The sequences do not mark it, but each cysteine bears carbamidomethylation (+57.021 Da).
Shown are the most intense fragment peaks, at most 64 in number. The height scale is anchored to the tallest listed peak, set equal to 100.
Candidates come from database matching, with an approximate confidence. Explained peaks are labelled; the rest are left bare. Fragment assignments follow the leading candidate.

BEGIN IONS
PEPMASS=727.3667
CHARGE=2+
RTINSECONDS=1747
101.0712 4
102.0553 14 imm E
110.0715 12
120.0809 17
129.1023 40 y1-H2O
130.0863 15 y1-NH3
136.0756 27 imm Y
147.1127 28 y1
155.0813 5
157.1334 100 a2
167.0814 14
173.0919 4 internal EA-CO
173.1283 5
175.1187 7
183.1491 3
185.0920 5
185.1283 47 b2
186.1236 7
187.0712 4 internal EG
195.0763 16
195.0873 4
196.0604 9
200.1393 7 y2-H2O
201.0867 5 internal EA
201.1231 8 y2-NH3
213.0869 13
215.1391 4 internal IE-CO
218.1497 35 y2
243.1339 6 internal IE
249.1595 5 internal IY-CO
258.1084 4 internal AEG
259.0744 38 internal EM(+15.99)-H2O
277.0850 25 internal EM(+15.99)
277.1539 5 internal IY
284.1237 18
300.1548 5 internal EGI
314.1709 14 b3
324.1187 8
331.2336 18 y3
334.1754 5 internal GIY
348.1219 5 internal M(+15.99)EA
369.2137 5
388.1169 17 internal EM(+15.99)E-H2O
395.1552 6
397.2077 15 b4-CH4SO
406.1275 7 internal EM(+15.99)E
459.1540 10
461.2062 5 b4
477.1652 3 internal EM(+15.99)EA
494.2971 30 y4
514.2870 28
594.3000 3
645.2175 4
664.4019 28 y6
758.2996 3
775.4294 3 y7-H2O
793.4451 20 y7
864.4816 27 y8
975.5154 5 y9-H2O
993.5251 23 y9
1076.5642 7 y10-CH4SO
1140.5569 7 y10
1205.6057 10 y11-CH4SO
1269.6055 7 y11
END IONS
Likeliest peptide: AIEM(+15.99)EAEGIYLAK
P(correct): 99%
Error: +1.2 ppm; Explained intensity: 77%; Backbone bonds with an ion: 10 of 12; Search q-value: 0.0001; Protein match: Uridylate kinase (pyrH, C7GFX5); Location: 143-155; Measured neutral mass: 1452.719 Da; Order not fixed by the main ion series: A1-I2, G8-I9

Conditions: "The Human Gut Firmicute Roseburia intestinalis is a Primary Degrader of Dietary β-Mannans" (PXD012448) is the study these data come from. Species sampled: Roseburia intestinalis L1-82. Conditions of this sample: strain: L1-82; genome: PRJNA30005; medium: YCFA with 0.5% glucose; time: mid-exponential phase. Digestion of the proteins employed trypsin. Peptides were fragmented with HCD and the spectra were recorded on Q Exactive.